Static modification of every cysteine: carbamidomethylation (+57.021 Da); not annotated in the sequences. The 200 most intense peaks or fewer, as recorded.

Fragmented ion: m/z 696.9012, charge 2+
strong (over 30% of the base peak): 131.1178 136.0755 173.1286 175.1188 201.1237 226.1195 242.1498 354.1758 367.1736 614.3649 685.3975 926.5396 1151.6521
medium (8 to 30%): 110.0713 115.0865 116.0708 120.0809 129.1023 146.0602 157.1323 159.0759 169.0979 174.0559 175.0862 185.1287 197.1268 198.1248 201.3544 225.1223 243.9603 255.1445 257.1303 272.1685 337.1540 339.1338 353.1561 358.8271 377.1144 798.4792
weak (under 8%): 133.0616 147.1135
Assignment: LQPQQLAGAITPR - confident
Mass error: -0.5 ppm
Cleavages seen: 7 of 12
From protein: Aminotransferase (Synpcc7942_2545, Q31K44)
Protein positions: 151-163
Neutral mass: 1391.788 Da
Order not fixed by the main ion series: L1-Q2, P3-Q4, G8-T11
Peak assignments: y1 175.1188, b2-NH3 225.1223, b2 242.1498, y2-NH3 255.1445, y2 272.1685, int(QPQ) 354.1758, y6 614.3649, y7 685.3975, y8 798.4792, y9 926.5396, y11 1151.6521

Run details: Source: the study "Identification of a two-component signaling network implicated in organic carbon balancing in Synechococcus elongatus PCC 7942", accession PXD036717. Sample from Synechococcus elongatus PCC 7942 = FACHB-805. Sample conditions: strain: PCC 7942; material: cells; genotype: sucrose export strain (CscB-SPS); extract: streptavidin-enriched biotinylated proteins; comparison: CikB-APEX2 bait versus parent strain without fusion. enzyme=trypsin. Measurements were performed with Q Exactive as the instrument. Processing: isotope clusters collapsed and converted to charge 1; other peaks left as measured.